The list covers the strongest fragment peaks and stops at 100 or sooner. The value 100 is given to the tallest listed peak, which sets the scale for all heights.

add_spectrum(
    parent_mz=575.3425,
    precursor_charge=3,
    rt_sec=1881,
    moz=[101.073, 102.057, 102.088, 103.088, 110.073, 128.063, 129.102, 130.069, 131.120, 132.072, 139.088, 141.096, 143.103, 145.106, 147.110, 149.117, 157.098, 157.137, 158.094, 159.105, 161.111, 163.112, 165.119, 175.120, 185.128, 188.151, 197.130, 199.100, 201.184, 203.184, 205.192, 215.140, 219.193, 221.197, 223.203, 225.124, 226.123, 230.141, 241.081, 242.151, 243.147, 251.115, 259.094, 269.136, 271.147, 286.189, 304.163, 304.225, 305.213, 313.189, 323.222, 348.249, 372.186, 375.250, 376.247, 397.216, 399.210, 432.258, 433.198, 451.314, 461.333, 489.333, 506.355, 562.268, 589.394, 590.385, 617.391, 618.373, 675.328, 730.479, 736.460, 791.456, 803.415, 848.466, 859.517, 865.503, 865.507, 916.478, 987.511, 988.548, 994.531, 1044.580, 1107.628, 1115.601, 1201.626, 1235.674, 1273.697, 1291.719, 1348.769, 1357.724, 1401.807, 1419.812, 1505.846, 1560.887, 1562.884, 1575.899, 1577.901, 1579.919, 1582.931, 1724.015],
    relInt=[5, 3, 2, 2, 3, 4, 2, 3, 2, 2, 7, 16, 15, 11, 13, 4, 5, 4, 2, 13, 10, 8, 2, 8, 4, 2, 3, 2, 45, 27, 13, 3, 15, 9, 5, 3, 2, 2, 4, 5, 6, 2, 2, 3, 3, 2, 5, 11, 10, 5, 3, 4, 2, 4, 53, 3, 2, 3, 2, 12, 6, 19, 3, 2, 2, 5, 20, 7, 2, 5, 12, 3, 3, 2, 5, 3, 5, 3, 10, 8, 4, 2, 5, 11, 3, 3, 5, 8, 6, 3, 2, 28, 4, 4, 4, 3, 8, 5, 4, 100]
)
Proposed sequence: (itraq8)-ALQLEEERK(itraq8)
Confidence in the match: 0.99
Formula: C61[13C]14H130N20[15N]2O23
Mass error: -1.9 ppm
Organism: Homo sapiens
Order not shown by the fragments: E7-R8
Peak identities:
ion	m/z
y1	451.314
y3	736.460
y4	865.503
y5	994.531
y6	1107.628
y7	1235.674
y8	1348.769
b1	376.247
b2	489.333
b3	617.391
b4	730.479
b5	859.517
b6	988.548
b8	1273.697
y2-NH3	590.385
y4-NH3	848.466
a1	348.249
a2	461.333
a3	589.394
parent	1724.015
tag ion	305.213

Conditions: The biological source of the sample is Homo sapiens. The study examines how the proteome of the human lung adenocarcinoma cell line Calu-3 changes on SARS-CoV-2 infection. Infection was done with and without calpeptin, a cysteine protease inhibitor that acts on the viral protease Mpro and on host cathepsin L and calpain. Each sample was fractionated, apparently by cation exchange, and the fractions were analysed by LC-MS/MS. Experimental condition: strain: Calu-3; material: cells. Peptides were generated by digestion with trypsin. Instrument used: TripleTOF 5600.